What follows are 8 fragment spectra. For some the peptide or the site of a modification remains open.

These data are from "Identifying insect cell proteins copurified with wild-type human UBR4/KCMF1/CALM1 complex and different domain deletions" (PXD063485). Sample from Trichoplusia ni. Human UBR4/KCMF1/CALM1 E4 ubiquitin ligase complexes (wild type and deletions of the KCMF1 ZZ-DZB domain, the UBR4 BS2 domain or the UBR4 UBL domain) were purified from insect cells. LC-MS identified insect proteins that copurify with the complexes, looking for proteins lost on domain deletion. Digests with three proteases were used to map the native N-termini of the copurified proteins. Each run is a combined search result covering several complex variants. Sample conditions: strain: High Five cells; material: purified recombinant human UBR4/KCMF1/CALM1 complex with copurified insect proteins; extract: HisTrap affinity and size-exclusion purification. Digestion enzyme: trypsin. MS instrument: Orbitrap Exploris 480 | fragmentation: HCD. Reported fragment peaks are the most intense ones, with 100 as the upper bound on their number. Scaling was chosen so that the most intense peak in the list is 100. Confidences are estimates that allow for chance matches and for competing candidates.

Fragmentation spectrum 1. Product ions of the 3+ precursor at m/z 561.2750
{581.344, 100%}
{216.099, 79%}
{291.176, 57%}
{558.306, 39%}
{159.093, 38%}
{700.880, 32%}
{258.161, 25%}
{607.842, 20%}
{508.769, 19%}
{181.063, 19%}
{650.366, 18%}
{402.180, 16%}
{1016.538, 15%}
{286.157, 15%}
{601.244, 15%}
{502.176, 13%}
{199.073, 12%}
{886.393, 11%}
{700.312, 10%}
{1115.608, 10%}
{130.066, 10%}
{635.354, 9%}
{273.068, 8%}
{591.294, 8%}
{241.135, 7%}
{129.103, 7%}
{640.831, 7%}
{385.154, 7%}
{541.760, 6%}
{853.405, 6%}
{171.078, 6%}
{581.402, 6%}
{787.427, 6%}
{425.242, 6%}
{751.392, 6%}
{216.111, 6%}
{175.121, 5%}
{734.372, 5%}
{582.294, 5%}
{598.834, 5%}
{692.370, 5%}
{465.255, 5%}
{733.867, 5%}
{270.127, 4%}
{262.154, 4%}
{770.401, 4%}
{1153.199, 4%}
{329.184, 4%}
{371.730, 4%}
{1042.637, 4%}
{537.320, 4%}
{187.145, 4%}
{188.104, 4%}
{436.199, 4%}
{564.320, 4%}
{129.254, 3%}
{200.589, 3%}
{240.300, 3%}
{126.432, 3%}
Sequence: not identified

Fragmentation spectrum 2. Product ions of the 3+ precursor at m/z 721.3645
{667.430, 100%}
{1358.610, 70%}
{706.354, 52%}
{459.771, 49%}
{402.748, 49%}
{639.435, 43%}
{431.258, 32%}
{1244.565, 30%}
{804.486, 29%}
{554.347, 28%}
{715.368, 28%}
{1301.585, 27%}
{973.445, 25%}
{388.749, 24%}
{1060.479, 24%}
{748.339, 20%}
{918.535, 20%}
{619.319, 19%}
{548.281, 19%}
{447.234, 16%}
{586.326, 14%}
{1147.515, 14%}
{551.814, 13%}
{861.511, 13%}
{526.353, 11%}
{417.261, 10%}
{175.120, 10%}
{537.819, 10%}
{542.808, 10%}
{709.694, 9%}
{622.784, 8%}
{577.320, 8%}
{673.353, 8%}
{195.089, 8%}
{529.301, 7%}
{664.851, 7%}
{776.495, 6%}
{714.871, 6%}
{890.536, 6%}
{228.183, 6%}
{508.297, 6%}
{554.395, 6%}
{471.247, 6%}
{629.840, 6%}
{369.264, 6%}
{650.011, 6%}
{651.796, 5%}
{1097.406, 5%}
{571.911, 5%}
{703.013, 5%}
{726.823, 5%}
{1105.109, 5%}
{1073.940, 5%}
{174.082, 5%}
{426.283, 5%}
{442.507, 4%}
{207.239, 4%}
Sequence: no peptide assigned

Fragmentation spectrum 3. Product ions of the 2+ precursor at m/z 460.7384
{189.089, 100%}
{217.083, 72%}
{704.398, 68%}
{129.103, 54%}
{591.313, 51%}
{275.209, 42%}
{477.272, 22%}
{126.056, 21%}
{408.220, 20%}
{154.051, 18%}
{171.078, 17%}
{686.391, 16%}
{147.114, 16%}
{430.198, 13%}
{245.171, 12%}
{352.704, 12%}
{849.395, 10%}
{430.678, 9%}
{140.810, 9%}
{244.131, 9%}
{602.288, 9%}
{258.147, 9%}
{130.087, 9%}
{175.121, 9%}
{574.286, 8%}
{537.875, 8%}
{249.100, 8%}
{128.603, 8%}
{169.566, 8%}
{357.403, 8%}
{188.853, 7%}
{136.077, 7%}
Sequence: SELNSDKK [good]
Species: Trichoplusia ni
Fragment matches:
y1 147.114
y2 275.209
y4 477.272
y5 591.313
y6 704.398
y6 2+ 352.704
b2 217.083
y1-H2O 129.103
y1-NH3 130.087
y5-NH3 574.286
y6-H2O 686.391
y7-H2O 2+ 408.220
a2 189.089
internal DK 244.131
internal LNSD 430.198

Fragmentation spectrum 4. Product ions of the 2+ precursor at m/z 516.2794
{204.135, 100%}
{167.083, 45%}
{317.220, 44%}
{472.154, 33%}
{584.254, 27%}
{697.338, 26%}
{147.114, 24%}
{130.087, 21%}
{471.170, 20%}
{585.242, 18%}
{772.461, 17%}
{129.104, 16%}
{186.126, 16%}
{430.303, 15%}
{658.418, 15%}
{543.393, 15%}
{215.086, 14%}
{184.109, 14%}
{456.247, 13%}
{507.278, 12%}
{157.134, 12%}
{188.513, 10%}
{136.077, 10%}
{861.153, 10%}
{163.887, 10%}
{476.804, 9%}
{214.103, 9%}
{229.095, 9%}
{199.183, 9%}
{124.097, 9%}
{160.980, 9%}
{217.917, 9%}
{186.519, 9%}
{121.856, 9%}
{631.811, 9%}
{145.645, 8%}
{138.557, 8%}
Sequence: unidentified

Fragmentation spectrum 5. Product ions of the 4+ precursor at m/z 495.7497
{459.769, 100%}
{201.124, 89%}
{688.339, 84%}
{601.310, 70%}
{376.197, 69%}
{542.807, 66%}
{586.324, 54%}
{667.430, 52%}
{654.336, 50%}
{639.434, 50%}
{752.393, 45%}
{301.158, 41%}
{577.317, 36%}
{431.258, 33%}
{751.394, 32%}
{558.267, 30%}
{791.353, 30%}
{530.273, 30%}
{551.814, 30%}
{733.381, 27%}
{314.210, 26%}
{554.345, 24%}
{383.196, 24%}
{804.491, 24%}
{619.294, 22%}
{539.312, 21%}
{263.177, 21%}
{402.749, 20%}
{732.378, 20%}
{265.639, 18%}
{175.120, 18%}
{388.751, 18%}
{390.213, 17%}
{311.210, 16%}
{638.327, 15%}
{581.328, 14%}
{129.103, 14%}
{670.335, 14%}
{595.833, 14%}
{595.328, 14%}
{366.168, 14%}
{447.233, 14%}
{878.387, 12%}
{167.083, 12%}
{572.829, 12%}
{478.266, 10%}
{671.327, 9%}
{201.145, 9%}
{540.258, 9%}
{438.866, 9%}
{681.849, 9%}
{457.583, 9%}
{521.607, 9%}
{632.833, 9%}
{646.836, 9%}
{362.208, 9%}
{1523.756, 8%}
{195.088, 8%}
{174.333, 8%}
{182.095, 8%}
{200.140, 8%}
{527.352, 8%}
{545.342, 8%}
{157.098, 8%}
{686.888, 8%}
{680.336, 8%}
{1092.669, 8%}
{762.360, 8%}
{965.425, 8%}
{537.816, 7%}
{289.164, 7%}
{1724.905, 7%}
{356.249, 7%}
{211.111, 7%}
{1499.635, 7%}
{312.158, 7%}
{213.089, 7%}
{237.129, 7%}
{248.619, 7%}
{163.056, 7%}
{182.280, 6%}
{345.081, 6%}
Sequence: none found

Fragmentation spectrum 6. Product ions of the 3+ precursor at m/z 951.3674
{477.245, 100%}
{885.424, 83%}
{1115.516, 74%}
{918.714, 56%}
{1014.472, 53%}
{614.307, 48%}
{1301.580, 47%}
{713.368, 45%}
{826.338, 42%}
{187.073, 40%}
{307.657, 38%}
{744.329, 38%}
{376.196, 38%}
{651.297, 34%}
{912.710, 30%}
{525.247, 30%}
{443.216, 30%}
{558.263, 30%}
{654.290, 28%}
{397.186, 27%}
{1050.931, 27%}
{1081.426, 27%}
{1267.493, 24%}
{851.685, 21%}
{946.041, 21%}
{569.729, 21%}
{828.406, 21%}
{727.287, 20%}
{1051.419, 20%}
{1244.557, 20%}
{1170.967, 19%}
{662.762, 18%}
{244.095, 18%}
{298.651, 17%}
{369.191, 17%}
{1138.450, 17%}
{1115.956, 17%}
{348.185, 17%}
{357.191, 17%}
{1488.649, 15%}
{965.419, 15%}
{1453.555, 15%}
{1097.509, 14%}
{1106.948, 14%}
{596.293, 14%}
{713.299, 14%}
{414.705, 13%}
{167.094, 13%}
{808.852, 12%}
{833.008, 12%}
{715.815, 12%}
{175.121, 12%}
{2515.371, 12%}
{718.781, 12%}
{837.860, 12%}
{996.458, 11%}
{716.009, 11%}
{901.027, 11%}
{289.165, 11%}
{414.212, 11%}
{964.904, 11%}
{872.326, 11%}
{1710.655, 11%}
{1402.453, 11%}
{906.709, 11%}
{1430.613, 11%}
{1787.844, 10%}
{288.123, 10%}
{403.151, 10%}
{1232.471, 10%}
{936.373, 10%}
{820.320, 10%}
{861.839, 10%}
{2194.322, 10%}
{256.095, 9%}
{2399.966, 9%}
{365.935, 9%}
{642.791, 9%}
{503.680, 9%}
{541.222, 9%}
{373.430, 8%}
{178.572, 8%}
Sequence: no reliable match

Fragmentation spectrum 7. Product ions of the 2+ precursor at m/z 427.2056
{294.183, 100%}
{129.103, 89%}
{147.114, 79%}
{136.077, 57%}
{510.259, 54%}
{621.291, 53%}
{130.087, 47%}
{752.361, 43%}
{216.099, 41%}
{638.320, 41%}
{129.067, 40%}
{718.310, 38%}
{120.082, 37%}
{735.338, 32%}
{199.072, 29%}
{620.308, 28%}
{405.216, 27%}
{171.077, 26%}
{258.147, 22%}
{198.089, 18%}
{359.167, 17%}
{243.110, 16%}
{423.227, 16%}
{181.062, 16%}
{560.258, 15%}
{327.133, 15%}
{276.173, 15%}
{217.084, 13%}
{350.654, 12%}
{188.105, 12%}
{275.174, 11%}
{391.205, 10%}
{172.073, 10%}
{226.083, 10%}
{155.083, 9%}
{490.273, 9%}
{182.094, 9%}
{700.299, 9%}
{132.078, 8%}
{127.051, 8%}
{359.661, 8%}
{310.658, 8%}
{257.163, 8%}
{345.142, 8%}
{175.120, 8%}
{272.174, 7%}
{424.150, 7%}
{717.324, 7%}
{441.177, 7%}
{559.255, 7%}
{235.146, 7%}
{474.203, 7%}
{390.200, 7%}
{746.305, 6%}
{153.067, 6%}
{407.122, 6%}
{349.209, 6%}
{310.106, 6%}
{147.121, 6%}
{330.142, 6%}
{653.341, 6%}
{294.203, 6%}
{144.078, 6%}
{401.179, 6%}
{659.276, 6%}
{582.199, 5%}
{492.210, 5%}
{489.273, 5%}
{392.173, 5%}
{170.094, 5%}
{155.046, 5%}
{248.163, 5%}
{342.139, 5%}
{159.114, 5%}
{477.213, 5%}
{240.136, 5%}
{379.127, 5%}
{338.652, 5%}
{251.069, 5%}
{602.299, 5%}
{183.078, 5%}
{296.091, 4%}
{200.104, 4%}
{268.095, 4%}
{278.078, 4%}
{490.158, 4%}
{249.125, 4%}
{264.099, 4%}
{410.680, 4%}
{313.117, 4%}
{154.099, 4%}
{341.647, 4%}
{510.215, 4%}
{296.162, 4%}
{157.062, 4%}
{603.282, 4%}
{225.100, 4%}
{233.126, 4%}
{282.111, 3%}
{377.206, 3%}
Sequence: TNQSEFK [firm]
Species: Trichoplusia ni
Fragment matches:
y1 147.114
y2 294.183
y3 423.227
y4 510.259
y5 638.320
y6 752.361
b2 216.099
y1-H2O 129.103
y1-NH3 130.087
y2-H2O 276.173
y3-H2O 405.216
y5-H2O 620.308
y5-NH3 621.291
y5-H2O 2+ 310.658
y6-NH3 735.338
b2-H2O 198.089
b2-NH3 199.072
b3-NH3 327.133
a2 188.105
internal SE 217.084
internal NQ 243.110
internal NQS 330.142
internal QSE 345.142
internal QSEF 492.210
Imm-F 120.082

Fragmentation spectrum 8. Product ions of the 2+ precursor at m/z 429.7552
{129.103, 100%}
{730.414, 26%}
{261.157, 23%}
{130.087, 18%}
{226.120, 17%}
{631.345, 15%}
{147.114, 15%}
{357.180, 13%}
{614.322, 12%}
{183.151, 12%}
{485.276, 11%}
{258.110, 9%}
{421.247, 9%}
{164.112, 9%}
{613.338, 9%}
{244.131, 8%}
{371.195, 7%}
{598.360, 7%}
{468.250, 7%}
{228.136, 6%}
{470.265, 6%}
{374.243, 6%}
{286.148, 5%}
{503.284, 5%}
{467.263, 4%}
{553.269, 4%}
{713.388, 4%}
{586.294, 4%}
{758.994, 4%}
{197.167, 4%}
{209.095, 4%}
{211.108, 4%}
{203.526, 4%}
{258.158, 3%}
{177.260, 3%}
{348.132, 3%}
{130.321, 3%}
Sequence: KENIINK [fair]
Fragment matches:
y1 147.114
y2 261.157
y3 374.243
y6 730.414
b4 485.276
b5 598.360
y1-H2O 129.103
y1-NH3 130.087
y2-NH3 244.131
y6-NH3 713.388
b4-H2O 467.263
b4-NH3 468.250
prec-NH3 2+ 421.247
internal ENI 357.180
internal ENII 470.265